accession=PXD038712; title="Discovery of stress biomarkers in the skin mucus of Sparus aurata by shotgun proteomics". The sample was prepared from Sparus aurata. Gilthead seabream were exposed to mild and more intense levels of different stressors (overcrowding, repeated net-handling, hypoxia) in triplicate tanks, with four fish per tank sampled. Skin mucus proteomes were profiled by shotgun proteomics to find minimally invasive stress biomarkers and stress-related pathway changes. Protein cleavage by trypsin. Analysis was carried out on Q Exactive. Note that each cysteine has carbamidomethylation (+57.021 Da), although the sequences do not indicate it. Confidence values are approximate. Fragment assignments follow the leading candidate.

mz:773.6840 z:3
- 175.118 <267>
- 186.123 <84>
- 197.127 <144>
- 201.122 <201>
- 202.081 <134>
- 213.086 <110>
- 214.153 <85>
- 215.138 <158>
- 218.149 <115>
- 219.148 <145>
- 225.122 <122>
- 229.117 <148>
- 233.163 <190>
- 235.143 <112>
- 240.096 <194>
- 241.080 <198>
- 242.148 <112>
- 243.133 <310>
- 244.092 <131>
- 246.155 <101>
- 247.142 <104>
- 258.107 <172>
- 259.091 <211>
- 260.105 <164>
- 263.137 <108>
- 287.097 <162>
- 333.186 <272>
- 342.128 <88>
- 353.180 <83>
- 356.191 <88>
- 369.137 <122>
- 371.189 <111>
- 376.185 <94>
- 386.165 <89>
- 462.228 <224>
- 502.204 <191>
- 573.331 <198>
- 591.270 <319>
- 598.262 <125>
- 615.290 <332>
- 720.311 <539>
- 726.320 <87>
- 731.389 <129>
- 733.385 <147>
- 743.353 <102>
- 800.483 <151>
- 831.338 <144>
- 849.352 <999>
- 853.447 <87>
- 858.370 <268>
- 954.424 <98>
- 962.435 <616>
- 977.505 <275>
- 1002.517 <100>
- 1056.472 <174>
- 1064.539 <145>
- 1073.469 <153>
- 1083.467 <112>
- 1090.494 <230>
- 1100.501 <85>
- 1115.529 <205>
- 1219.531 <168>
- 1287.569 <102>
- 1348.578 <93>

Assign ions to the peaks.
175.12 [y1]; 246.16 [y2]; 333.19 [y3]; 462.23 [y4]; 591.27 [y5]; 720.31 [y6]; 849.35 [y7]; 962.44 [y8]; 1090.49 [y9]; 1219.53 [y10]; 1348.58 [y11]; 260.11 [b2]; 502.20 [b4]; 615.29 [b5]; 743.35 [b6]; 858.37 [b7]; 1100.50 [b9]; 831.34 [y7-18]; 1073.47 [y9-17]; 598.26 [b5-17]; 726.32 [b6-17]; 954.42 [b8-17]; 1083.47 [b9-17]; 201.12 [internal-DL-28]; 214.15 [internal-IQ-28]; 215.14 [internal-LE-28]; 225.12 [internal-LE-18]; 229.12 [internal-DL]; 240.10 [internal-EQ-18]; 241.08 [internal-EE-18]; 242.15 [internal-IQ]; 243.13 [internal-LE]; 244.09 [internal-QD]; 258.11 [internal-EQ]; 259.09 [internal-EE]; 353.18 [internal-EQL-18]; 356.19 [internal-QNI]; 371.19 [internal-EQL]

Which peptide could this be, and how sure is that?
MQQNIQDLEEQLEEEESAR
Match probability: 99%
Other candidates: none

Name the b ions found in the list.
b2, b4, b5, b6, b7 and b9.

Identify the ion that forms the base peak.
m/z 849.352 is labelled y7, which refers to the last 7 residues (EEEESAR), charge 1+.

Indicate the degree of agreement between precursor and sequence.
Computed m/z 773.6850, giving -1.3 ppm error.